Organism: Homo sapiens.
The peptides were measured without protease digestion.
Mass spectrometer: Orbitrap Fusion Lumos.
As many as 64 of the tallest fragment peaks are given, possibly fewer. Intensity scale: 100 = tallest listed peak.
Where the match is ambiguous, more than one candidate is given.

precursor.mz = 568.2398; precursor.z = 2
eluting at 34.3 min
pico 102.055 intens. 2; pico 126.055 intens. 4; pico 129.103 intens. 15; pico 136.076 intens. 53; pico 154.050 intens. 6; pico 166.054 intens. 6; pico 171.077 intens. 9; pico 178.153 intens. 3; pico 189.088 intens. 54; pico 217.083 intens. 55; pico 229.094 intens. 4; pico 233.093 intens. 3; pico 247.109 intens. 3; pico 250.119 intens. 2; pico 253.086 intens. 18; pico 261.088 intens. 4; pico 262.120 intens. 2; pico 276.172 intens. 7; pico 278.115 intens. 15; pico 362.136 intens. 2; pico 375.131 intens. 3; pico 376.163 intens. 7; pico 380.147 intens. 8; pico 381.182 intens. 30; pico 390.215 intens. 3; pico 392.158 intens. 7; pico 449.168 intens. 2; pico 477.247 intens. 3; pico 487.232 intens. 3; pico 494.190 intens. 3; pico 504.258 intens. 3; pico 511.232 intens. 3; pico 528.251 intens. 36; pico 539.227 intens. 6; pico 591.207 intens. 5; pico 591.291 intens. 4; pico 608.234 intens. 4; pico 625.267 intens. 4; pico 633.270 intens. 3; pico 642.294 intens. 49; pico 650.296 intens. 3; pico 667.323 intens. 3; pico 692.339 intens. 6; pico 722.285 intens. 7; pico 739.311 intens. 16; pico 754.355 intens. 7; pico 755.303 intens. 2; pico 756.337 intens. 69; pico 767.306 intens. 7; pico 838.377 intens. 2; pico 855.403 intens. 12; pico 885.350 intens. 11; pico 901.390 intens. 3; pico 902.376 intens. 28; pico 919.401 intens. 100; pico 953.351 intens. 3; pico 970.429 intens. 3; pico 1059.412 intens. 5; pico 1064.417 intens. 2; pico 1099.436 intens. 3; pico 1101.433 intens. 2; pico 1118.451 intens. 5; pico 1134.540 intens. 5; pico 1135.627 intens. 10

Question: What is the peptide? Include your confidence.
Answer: SEYNNFKSM[+15.9949]
How sure: 99%

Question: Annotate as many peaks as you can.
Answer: 919.40 y(7), 756.34 y(6), 217.08 b(2), 189.09 a(2), 136.08 Imm-Y, 642.29 y(5), 528.25 y(4), 381.18 y(3), 902.38 y(7)-17, 253.09 y(2), 739.31 y(6)-17, 278.12 internal YN, 855.40 y(7)-64, 380.15 b(3), 376.16 internal NNF, 392.16 internal YNN, 276.17 internal FK, 692.34 y(6)-64, 166.05 y(1), 539.23 internal YNNF, 591.21 b(5)-17, 625.27 y(5)-17, 229.09 internal NN, 608.23 b(5), 390.22 internal NFK, 494.19 b(4), 901.39 y(7)-18, 504.26 internal NNFK, 970.43 b(8), 477.25 internal NFKS, 755.30 b(6), 362.14 b(3)-18, 262.12 internal NF, 102.06 Imm-E, 250.12 internal YN-28

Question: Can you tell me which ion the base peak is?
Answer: The m/z 919.401 peak is y(7), meaning the last 7 residues (YNNFKSM), charge 1+.

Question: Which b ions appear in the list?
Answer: b2, b3, b4, b5, b6 and b8.